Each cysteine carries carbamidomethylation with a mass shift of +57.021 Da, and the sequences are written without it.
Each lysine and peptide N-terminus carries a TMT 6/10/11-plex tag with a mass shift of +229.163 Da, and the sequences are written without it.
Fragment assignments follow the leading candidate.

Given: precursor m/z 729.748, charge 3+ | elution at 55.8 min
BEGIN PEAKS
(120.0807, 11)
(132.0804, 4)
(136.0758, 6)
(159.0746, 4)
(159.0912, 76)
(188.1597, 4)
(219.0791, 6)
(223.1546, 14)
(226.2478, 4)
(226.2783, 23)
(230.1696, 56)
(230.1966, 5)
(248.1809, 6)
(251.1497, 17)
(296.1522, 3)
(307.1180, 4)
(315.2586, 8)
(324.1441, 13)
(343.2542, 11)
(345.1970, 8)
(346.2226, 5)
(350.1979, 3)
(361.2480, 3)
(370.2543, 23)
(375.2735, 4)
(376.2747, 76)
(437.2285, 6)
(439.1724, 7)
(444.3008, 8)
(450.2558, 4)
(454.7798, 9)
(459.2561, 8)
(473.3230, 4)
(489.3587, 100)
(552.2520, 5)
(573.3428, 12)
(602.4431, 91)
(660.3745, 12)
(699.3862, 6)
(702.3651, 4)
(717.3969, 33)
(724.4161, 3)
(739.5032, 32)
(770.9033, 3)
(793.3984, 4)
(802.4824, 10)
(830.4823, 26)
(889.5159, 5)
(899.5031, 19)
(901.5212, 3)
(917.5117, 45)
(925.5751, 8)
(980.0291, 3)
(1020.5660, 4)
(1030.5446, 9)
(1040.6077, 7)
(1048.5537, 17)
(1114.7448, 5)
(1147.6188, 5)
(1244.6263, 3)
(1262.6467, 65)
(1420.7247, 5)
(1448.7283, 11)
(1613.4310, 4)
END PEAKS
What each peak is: y1 +K = 376.2747; y2 +I = 489.3587; y3 +L = 602.4431; y4 +H = 739.5032; y4++ = 370.2543; y5 +W = 925.5751; y6 +D = 1040.6077; b1 +L = 343.2542; b2 +T = 444.3008; b3 +E = 573.3428; b4 +S = 660.3745; b5 +G = 717.3969; b6 +L = 830.4823; b7 +S = 917.5117; b8 +M = 1048.5537; b9 +V = 1147.6188; b10 +D = 1262.6467; b11 +W = 1448.7283; b12++ +H = 793.3984; y5-NH3++ = 454.7798; b5-H2O = 699.3862; b7-H2O = 899.5031; b8-H2O = 1030.5446; b10-H2O = 1244.6263; a1 = 315.2586; a6 = 802.4824; a7 = 889.5159; a11 = 1420.7247; int(SM) = 219.0791; int(HL-CO) = 223.1546; int(HL) = 251.1497; int(WH-CO) = 296.1522; int(WH) = 324.1441; int(WHL) = 437.2285; int(DWH) = 439.1724; int(DWHL) = 552.2520; Imm-W = 159.0912; cleaved tag = 230.1696
Best hit: LTESGLSMVDWHLIK
P(correct): 0.99
Mods: only the fixed ones | Monoisotopic mass: 2186.2175 Da | Share of listed intensity explained: 86% | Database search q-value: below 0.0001 | Organism: Homo sapiens | Observed mass: 2186.222 Da | Stretches of unproven order: none

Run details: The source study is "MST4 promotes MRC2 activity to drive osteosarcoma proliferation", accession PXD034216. The sample under study is from Homo sapiens. Digestion protease: trypsin. Mass spectrometer: Orbitrap Fusion. Fragmentation method: HCD.